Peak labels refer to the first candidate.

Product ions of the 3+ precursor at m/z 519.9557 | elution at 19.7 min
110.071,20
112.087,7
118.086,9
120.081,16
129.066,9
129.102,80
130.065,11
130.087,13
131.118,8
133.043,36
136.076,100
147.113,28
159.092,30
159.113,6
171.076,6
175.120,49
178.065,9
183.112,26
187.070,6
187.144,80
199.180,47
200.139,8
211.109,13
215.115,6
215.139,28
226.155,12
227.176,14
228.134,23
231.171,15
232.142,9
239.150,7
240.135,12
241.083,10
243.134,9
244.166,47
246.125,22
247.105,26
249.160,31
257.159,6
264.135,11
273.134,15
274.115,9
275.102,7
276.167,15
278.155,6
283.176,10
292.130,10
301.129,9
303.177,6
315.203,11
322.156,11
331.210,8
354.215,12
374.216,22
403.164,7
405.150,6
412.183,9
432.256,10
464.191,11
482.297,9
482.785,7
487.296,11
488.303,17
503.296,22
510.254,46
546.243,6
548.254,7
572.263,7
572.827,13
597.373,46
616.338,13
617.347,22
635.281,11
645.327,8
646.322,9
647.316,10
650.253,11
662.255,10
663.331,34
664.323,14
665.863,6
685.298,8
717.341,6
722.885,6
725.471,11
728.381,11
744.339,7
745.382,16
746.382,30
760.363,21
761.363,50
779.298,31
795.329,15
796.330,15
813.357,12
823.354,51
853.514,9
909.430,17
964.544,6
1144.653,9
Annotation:
ion	m/z
y1	147.113
y2	244.166
y3	315.203
y6	597.373
y7	725.471
y10	1144.653
y10++	572.827
y11++	665.863
y12++	722.885
b2	228.134
y1-H2O	129.102
y1-NH3	130.087
y2-H2O	226.155
y9-NH3++	482.785
b2-NH3	211.109
a2	200.139
int. GKA	257.159
int. KPG	283.176
int. QKP	354.215
int. NWY	464.191
Imm-Y	136.076
Imm-W	159.092
Candidate peptides:
- LNWYQQKPGKAPK: 99%
Share of listed intensity explained: 28%
Cleavages seen: 8 of 12
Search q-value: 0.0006
Precursor neutral mass: 1556.845 Da
Cleavage: one end was not made by the enzyme

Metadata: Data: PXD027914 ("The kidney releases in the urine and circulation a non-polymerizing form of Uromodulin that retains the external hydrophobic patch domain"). The sample derives from Homo sapiens. The sample: material: urine; method: Orbitrap Exploris 480, FAIMS 3 compensation voltages, 180 min gradient. Digestion protease: trypsin. Fragmentation used: HCD.